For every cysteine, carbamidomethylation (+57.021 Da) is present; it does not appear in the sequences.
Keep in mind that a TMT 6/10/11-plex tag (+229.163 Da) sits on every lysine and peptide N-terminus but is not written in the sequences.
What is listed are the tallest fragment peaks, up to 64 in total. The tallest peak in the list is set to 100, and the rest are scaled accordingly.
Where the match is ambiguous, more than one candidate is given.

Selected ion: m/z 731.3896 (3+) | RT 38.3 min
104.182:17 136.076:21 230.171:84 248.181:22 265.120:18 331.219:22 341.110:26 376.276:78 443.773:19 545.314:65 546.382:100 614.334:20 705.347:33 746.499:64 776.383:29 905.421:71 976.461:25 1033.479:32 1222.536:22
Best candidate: TVDCAEAGQGDISIGIK (confidence 0.99)
Mods: only the fixed ones | Error: -4.1 ppm | Share of listed intensity explained: 79% | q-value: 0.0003 | Protein match: Filamin-A isoform X1 (flna, A0A8M3AYA1) | Location: 797-813 | Taxon: Danio rerio | Cleavage: one end was not made by the enzyme | Order not fixed by the main ion series: V2-D3, Q9-I12, S13-I14, G15-I16
Peak annotations: 230.171 = intact tag, 331.219 = b1, 376.276 = y1, 545.314 = b3, 546.382 = y3, 705.347 = b4, 746.499 = y5, 776.383 = b5, 905.421 = b6, 976.461 = b7, 1033.479 = b8

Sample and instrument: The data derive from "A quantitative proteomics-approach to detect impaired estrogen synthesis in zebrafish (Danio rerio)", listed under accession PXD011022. Biological source: Danio rerio. Conditions of this sample: material: liver; time: 21 days exposure. Proteins were digested with trypsin. The peptides were measured on Q Exactive.